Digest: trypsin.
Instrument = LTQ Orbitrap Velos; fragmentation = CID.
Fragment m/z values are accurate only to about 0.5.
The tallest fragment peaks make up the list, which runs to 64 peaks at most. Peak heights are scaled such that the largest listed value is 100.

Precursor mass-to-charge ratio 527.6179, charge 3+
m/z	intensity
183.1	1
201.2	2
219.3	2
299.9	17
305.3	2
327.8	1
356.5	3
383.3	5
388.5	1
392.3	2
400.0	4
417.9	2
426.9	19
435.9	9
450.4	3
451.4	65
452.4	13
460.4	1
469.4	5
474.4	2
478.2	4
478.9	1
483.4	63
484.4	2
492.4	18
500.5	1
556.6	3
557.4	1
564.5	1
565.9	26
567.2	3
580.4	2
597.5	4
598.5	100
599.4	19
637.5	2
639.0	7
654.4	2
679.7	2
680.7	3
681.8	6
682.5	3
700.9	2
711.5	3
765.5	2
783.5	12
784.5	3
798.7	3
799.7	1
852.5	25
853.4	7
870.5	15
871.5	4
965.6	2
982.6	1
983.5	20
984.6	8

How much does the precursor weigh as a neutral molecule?
It is 1579.832 Da, since (m/z − 1.00728) × 3 gives that value.

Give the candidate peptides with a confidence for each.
{"[iTRAQ8plex]-M[Oxidation]DSESLFK[iTRAQ8plex]": 0.99}

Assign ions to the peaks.
299.9 (y2(2+)) | 356.5 (y3(2+)) | 383.3 (b4-H2O(2+)) | 392.3 (b4(2+)) | 400.0 (y4(2+)) | 426.9 (b5-H2O(2+)) | 435.9 (b5(2+)) | 451.4 (y1) | 483.4 (b6-H2O(2+)) | 492.4 (b6(2+)) | 567.2 (b2) | 598.5 (y2) | 599.4 (y2 isotope) | 654.4 (b3) | 711.5 (y3) | 783.5 (b4) | 784.5 (b4 isotope) | 798.7 (y4) | 799.7 (y4 isotope) | 852.5 (b5-H2O) | 853.4 (b5-H2O isotope) | 870.5 (b5) | 871.5 (b5 isotope) | 983.5 (b6) | 984.6 (b6 isotope)

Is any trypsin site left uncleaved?
Count: 0.